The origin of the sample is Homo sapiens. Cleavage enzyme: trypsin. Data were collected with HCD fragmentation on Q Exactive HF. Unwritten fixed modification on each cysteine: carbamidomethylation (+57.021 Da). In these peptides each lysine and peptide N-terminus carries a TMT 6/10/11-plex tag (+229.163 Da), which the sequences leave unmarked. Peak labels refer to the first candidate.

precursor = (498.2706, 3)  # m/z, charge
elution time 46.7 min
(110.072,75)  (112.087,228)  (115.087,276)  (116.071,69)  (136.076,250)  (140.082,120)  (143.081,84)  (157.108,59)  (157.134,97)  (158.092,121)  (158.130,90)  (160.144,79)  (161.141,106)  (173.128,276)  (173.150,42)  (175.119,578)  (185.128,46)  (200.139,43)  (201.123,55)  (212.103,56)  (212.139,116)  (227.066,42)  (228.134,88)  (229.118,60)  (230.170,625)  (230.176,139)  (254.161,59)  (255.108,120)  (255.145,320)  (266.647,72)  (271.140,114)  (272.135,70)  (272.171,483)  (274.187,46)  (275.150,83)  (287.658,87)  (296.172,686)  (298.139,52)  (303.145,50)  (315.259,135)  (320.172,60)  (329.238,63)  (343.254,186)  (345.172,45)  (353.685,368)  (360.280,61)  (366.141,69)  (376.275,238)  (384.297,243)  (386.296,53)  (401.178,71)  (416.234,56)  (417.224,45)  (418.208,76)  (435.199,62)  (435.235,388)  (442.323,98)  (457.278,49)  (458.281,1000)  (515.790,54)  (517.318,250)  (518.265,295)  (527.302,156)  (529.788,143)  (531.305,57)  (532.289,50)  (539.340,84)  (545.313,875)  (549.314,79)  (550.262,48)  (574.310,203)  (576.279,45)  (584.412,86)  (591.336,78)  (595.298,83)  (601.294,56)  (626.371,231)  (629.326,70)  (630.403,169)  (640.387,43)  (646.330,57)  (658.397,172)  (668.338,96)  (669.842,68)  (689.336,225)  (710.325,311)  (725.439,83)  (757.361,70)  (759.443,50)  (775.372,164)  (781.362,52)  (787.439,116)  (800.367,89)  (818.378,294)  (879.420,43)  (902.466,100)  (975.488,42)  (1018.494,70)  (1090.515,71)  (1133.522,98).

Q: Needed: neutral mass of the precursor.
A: Multiplying (m/z − 1.00728) by 3 gives a neutral mass of 1491.790 Da.

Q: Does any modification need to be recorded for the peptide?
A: No, none.

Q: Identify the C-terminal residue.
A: R, arginine.

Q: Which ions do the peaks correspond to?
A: {"112.087": "imm. R-17", "136.076": "imm. Y", "157.108": "y1-18", "158.092": "y1-17", "173.128": "internal SI-28", "175.119": "y1", "201.123": "internal SI", "230.170": "tag ion", "254.161": "y2-18", "255.145": "y2-17", "272.135": "internal DR", "272.171": "y2", "287.658": "y4-17^2", "296.172": "y4^2", "315.259": "a1", "320.172": "internal RY", "343.254": "b1", "345.172": "y5-17^2", "353.685": "y5^2", "401.178": "internal EDR", "417.224": "y3-18", "418.208": "y6^2", "435.199": "internal DRY", "435.235": "y3", "458.281": "b2", "517.318": "a3", "518.265": "y8^2", "527.302": "b3-18", "529.788": "b7^2", "545.313": "b3", "574.310": "y4-17", "591.336": "y4", "630.403": "a4", "640.387": "b4-18", "658.397": "b4", "689.336": "y5-17", "759.443": "a5", "787.439": "b5", "818.378": "y6-17", "902.466": "b6", "1018.494": "y8-17", "1133.522": "y9-17"}

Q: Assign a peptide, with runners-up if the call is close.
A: IDSIEDRYPR - very strong, 99%

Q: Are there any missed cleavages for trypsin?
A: Yes: after R7 (1 in all).

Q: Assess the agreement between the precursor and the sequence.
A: The theoretical m/z is 498.2701, which gives an error of +1.0 ppm.